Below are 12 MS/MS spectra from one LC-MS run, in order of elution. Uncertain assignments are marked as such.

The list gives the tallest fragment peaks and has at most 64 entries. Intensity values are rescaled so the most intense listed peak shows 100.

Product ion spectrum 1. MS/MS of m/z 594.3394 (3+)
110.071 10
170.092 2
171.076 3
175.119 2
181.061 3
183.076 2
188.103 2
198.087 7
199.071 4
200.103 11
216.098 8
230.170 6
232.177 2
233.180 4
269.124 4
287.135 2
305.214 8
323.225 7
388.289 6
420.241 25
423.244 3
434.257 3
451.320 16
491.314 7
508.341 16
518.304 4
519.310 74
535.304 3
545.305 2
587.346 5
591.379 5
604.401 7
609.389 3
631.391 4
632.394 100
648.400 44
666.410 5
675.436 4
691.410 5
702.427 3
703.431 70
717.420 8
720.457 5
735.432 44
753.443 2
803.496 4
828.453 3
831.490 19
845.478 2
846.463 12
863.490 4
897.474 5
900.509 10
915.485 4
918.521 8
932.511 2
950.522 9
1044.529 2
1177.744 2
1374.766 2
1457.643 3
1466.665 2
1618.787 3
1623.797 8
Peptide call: [TMTpro]-DVIAQSQS[Dehydrated]GTGK[TMTpro]
How sure: fair
Could also be: [TMTpro]-DVIAQSQSGT[Dehydrated]GK[TMTpro] (speculative)
The doubt is over which residue is modified.
Peak labels (best match):
170.092  internal QS[Dehydrated]-CO
188.103  internal QS-CO
198.087  internal QS[Dehydrated]
200.103  internal AQ
216.098  internal QS
269.124  internal AQS-H2O
287.135  internal AQS
305.214  intact tag
420.241  b1
423.244  y6-H2O++
451.320  y1
491.314  a2
508.341  y2
519.310  b2
591.379  y3-H2O
604.401  a3
609.389  y3
632.394  b3
648.400  y4-H2O
666.410  y4
675.436  a4
703.431  b4
717.420  y5-H2O
735.432  y5
803.496  a5
831.490  b5
845.478  y6-H2O
846.463  y6-NH3
863.490  y6
900.509  b6-H2O
918.521  b6
932.511  y7-H2O
950.522  y7

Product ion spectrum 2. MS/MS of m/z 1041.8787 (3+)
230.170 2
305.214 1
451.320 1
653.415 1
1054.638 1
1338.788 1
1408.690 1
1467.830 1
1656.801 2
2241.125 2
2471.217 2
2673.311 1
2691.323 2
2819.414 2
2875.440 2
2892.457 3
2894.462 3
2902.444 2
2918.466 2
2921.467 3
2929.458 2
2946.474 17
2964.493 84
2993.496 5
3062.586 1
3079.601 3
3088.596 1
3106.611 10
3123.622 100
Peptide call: unassigned

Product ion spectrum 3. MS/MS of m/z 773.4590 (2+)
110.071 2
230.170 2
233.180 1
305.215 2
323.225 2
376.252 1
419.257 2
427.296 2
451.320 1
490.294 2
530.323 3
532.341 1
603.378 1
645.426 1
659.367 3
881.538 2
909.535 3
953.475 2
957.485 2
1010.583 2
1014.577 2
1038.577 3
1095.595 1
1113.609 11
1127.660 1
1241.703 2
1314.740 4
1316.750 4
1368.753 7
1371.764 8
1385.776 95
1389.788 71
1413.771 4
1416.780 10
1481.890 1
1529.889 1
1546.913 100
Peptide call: [TMTpro]-NIILEEGK[TMTpro] with a sodium ion in place of a proton (+21.982 Da); the site is not settled
How sure: tentative
Could also be: none
Peak labels:
305.215  intact tag
419.257  b1
451.320  y1
532.341  b2
645.426  b3
881.538  a5
909.535  b5
1010.583  a6
1014.577  y6
1038.577  b6
1095.595  b7
1127.660  y7

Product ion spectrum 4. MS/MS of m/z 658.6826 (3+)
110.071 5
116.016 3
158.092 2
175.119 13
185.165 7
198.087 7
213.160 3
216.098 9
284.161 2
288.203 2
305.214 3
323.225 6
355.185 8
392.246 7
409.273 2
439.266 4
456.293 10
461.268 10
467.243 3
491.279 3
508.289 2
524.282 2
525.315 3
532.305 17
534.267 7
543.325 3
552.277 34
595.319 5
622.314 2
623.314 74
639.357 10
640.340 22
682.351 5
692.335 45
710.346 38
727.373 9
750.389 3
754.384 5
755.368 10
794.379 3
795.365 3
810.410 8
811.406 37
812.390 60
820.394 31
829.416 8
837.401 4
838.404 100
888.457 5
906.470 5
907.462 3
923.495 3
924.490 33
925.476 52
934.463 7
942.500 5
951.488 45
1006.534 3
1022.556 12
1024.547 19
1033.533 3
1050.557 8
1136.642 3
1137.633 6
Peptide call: unknown

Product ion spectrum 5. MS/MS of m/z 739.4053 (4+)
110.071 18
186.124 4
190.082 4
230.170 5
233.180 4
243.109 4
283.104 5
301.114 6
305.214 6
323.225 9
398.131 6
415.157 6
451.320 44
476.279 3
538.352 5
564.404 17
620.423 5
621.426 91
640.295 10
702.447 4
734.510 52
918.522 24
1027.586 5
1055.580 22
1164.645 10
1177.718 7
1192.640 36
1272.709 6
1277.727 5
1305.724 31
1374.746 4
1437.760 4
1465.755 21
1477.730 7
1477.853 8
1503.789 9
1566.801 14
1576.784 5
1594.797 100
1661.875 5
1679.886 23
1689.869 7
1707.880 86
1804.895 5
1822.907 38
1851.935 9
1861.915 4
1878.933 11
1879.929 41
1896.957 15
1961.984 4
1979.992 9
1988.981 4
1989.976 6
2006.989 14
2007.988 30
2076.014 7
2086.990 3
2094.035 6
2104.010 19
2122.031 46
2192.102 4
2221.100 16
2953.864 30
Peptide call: [TMTpro]-NGLLTDHHIC[Carbamidomethyl]EIN[Deamidated]GQNVIGLK[TMTpro]
How sure: fair
Could also be: [TMTpro]-NGLLTDHHIC[Carbamidomethyl]EINGQN[Deamidated]VIGLK[TMTpro] (speculative); [TMTpro]-NGLLTDHHIC[Carbamidomethyl]EINGQ[Deamidated]NVIGLK[TMTpro] (speculative)
The doubt is over which residue is modified.
Peak labels (best match):
110.071  Imm-H
243.109  internal QN
301.114  internal N[Deamidated]GQ
305.214  intact tag
415.157  internal N[Deamidated]GQN
451.320  y1
476.279  b2
564.404  y2
621.426  y3
702.447  b4
734.510  y4
918.522  b6
1027.586  a7
1055.580  b7
1164.645  a8
1192.640  b8
1277.727  a9
1305.724  b9
1437.760  a10
1465.755  b10
1566.801  a11
1576.784  b11-H2O
1594.797  b11
1679.886  a12
1689.869  b12-H2O
1707.880  b12
1804.895  b13-H2O
1822.907  b13
1851.935  a14
1861.915  b14-H2O
1879.929  b14
1979.992  a15
1989.976  b15-H2O
2007.988  b15
2094.035  a16
2104.010  b16-H2O
2122.031  b16
2221.100  b17

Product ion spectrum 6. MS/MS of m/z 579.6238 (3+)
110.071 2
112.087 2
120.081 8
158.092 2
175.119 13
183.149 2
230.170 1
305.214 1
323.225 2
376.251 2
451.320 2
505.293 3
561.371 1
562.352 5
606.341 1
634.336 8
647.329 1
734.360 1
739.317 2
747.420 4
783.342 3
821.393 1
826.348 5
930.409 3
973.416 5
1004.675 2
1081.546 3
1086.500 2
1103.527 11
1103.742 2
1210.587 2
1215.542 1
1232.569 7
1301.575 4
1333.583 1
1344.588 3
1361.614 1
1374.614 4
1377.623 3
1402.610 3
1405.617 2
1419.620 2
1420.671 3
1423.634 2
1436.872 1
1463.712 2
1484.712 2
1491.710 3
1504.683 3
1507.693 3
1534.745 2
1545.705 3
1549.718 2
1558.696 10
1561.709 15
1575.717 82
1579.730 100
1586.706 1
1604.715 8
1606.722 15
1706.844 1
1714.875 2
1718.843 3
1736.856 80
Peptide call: none found

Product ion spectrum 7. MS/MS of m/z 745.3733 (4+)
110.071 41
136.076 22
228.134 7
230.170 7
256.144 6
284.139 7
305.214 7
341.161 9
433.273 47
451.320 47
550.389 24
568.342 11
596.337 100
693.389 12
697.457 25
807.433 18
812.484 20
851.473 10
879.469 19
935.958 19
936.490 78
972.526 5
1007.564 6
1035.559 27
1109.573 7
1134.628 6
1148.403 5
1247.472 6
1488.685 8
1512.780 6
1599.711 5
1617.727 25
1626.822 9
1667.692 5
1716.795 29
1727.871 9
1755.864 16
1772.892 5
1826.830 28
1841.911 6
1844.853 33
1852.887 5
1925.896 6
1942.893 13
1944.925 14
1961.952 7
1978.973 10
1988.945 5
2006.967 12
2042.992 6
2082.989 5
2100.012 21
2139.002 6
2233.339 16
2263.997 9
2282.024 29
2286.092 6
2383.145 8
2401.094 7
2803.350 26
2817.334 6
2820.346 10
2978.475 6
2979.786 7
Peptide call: [TMTpro]-QYPWGVVQVENENHC[Carbamidomethyl]DFVK[TMTpro], carrying a sodium ion in place of a proton (+21.982 Da) at an undetermined site
How sure: good
Could also be: none
Peak labels:
110.071  Imm-H
136.076  Imm-Y
228.134  internal VQ
256.144  internal PW-CO
284.139  internal PW
305.214  intact tag
341.161  internal PWG
433.273  b1
451.320  y1
550.389  y2
568.342  a2
596.337  b2
693.389  b3
697.457  y3
812.484  y4
851.473  a4
879.469  b4
936.490  b5
1007.564  a6
1035.559  b6
1109.573  y6
1134.628  b7
1488.685  y9
1599.711  y10-H2O
1617.727  y10
1716.795  y11
1727.871  a12
1755.864  b12
1826.830  y12-H2O
1844.853  y12
1852.887  b13-NH3
1925.896  y13-H2O
1978.973  a14
1988.945  b14-H2O
2006.967  b14
2042.992  y14
2082.989  y15-NH3
2100.012  y15
2263.997  b16-H2O
2282.024  b16
2286.092  y16
2383.145  y17
2978.475  p

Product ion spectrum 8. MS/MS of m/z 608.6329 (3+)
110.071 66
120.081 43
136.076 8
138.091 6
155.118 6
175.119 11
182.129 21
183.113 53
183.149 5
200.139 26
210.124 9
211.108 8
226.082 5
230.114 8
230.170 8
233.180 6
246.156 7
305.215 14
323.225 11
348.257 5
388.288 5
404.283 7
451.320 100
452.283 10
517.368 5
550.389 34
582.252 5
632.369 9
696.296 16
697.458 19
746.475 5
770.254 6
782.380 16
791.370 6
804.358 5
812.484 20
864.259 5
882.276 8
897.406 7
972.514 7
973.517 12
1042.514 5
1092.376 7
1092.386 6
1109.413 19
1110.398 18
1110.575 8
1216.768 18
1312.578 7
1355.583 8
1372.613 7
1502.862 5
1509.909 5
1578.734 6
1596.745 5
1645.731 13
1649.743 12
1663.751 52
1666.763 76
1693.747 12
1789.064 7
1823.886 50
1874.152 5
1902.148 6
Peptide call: [TMTpro]-FPQLDDTSFANSR plus a sodium ion in place of a proton (+21.982 Da), site not determined
How sure: speculative
Could also be: none
Peak labels:
120.081  Imm-F
175.119  y1
305.215  intact tag
452.283  b1
782.380  y7
897.406  y8
1042.514  b6
1355.583  y12-NH3
1372.613  y12
1823.886  p

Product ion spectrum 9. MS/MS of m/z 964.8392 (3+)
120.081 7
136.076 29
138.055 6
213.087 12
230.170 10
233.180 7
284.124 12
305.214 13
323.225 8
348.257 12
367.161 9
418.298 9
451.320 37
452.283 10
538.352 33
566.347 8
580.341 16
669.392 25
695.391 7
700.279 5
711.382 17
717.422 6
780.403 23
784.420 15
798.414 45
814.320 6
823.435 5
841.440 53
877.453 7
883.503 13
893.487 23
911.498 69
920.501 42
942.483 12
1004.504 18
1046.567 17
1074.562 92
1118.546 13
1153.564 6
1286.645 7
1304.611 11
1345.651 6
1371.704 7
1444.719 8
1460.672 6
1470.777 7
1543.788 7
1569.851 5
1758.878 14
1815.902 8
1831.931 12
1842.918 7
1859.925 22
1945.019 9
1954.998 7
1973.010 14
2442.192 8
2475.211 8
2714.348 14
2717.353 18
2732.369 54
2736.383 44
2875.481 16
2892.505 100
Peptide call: no confident match

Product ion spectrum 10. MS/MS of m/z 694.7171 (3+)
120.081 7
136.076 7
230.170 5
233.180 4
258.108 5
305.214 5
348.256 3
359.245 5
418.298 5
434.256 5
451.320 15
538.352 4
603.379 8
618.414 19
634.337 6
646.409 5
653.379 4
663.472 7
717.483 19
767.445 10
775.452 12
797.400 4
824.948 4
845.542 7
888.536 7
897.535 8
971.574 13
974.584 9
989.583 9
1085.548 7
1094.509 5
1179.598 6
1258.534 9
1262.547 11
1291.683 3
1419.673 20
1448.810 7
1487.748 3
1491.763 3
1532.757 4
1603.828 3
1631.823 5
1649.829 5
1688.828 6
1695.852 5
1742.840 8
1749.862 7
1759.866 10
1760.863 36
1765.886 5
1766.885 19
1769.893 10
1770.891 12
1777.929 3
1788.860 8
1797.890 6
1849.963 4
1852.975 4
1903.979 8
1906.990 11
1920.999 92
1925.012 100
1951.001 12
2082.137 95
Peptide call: [TMTpro]-EAEYFQLPDLVK[TMTpro] with a sodium ion in place of a proton (+21.982 Da); the site is not settled
How sure: tentative
Could also be: none
Peak labels:
120.081  Imm-F
136.076  Imm-Y
305.214  intact tag
434.256  b1
451.320  y1
634.337  b3
663.472  y3
797.400  b4
824.948  y11++
897.535  y5
1419.673  b9
1448.810  y9
1532.757  b10
1603.828  a11
1631.823  b11
2082.137  p

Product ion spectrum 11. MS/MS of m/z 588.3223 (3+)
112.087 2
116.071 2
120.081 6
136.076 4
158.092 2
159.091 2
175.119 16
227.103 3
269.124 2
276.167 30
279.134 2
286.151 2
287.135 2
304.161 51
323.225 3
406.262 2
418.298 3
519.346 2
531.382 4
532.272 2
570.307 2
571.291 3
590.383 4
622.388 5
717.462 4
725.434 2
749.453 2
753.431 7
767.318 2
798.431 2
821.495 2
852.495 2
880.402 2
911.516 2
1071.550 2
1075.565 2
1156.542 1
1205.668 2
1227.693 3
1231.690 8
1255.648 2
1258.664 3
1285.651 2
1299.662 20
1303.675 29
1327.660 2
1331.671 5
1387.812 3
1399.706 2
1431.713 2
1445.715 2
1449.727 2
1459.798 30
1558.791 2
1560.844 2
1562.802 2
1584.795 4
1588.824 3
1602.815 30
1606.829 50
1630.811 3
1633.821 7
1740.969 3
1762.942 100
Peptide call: [TMTpro]-TLAYIITELDER with a sodium ion in place of a proton (+21.982 Da) (unlocalised)
How sure: good
Could also be: none
Peak labels:
112.087  Imm-R-NH3
136.076  Imm-Y
158.092  y1-NH3
175.119  y1
286.151  y2-H2O
287.135  y2-NH3
304.161  y2
406.262  b1
519.346  b2
532.272  y4
590.383  b3
767.318  y6-NH3
880.402  y7-NH3
1156.542  y9-NH3
1231.690  b8
1459.798  b10
1762.942  p

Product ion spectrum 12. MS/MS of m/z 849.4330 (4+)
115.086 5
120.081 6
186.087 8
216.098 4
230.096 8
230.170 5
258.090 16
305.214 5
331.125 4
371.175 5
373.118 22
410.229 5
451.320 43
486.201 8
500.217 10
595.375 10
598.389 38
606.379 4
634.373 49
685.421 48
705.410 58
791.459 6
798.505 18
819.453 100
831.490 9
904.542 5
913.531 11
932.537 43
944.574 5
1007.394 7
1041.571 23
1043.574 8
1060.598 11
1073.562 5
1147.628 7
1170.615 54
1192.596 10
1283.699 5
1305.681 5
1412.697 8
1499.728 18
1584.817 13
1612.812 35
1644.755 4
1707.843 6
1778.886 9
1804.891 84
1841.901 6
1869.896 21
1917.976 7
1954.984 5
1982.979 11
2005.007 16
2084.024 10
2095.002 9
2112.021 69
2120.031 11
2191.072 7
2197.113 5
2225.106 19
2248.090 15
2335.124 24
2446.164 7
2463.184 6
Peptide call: [TMTpro]-SEIANIQSGADSLPC[Carbamidomethyl]LELPC[Carbamidomethyl]DLSFK[TMTpro] and a sodium ion in place of a proton (+21.982 Da), position not fixed by the fragments
How sure: good
Could also be: none
Peak labels:
120.081  Imm-F
186.087  internal AN
216.098  internal QS
230.096  internal PC[Carbamidomethyl]-CO
258.090  internal PC[Carbamidomethyl]
305.214  intact tag
331.125  internal SGAD
371.175  internal LPC[Carbamidomethyl]
373.118  internal PC[Carbamidomethyl]D
451.320  y1
486.201  internal LPC[Carbamidomethyl]D
598.389  y2
606.379  a3
634.373  b3
685.421  y3
705.410  b4
791.459  a5
798.505  y4
819.453  b5
904.542  a6
913.531  y5
932.537  b6
1043.574  b7-NH3
1060.598  b7
1073.562  y6
1147.628  b8
1170.615  y7
1283.699  y8
1707.843  y11
1804.891  y12
1917.976  y13
2005.007  y14
2084.024  a17
2095.002  b17-NH3
2112.021  b17
2120.031  y15
2191.072  y16
2197.113  a18
2225.106  b18
2248.090  y17
2335.124  y18
2446.164  y19-NH3
2463.184  y19

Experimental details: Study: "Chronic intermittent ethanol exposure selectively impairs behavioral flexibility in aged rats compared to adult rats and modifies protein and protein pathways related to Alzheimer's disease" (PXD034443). Species sampled: Rattus norvegicus. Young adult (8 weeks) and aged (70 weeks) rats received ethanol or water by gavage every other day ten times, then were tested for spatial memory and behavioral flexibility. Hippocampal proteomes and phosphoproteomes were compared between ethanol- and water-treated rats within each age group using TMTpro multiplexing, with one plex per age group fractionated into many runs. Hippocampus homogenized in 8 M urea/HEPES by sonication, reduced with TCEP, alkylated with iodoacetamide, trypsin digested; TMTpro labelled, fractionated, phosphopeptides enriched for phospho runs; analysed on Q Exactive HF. Conditions of this sample: material: hippocampus; time: aged (70 weeks old at start); tmt mix: ethanol gavage and water gavage rats; fraction: 2. Digestion protease: trypsin. Acquisition instrument: Q Exactive HF.